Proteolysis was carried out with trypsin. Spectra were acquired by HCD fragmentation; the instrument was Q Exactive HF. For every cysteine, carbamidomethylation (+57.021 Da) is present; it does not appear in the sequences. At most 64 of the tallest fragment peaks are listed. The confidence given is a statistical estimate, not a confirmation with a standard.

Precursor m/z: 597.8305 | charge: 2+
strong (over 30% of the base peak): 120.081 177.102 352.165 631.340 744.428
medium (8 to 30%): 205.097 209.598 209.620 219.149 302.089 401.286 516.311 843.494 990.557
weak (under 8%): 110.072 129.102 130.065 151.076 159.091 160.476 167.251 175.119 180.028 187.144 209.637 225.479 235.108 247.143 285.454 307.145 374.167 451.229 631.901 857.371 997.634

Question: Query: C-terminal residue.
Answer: R (arginine).

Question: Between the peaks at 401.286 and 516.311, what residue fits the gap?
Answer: Between the peaks lies a gap of 115.025, matching aspartate (D), for which the residue mass is 115.027.

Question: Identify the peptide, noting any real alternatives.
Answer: GFFVLN[+0.9840]DILR (very high, 99%)

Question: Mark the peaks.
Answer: 120.081 is Imm-F; 744.428 is y6; 631.340 is y5; 352.165 is b3; 177.102 is a2; 205.097 is b2; 843.494 is y7; 219.149 is internal FV-CO; 401.286 is y3; 516.311 is y4; 990.557 is y8; 451.229 is b4; 175.119 is y1; 247.143 is internal FV

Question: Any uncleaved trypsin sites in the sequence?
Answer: Missed cleavages: none.